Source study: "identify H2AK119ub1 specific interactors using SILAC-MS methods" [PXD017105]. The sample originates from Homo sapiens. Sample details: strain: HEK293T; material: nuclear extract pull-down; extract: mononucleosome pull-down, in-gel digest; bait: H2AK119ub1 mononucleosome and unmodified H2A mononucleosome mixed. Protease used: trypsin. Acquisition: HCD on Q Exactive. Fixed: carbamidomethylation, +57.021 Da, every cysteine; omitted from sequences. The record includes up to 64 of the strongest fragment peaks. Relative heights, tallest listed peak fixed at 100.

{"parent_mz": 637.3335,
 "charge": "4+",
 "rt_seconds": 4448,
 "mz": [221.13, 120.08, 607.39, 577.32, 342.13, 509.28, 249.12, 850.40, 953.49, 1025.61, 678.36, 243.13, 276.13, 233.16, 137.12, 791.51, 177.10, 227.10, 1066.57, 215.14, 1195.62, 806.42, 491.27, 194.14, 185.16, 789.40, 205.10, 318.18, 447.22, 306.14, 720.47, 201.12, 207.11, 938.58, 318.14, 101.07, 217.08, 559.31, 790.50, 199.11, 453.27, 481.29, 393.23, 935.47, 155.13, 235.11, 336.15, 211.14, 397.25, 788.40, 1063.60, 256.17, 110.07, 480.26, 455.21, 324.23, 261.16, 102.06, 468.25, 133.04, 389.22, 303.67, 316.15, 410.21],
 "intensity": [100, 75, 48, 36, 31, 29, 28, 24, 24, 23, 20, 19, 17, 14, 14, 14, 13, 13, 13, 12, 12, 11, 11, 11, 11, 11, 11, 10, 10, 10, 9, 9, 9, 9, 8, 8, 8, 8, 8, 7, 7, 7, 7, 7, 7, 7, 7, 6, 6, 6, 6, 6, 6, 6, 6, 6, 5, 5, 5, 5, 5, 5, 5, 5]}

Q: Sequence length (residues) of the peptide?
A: 23 residues.

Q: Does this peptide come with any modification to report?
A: Yes, this peptide has a heavy SILAC label on K2 and a heavy SILAC label on K23.

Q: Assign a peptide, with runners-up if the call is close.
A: GK(+8.01)SEVPEDLAGFIELFQTPSHTK(+8.01) (very strong)

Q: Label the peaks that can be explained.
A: 120.08 is Imm-F, 577.32 is y5, 342.13 is int(PED), 509.28 is b5, 850.40 is b8, 953.49 is y8, 678.36 is y6, 276.13 is int(AGF), 137.12 is y1-H2O, 1066.57 is y9, 1195.62 is y10, 806.42 is y7, 491.27 is b5-H2O, 194.14 is b2, 789.40 is y7-NH3, 318.18 is int(GFI), 447.22 is int(GFIE), 101.07 is Imm-Q, 559.31 is y5-H2O, 481.29 is a5, 393.23 is y3, 935.47 is y8-H2O, 155.13 is y1, 788.40 is y7-H2O, 256.17 is y2, 110.07 is Imm-H, 480.26 is y4, 455.21 is int(EVPE), 102.06 is Imm-E, 468.25 is y8-H2O++, 389.22 is int(LFQ), 303.67 is b6++, 316.15 is int(SEV), 410.21 is b4

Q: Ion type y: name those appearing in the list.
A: y1, y2, y3, y4, y5, y6, y7, y8, y9 and y10.

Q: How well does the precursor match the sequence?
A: The mass error is +0.5 ppm, as the calculated m/z is 637.3332.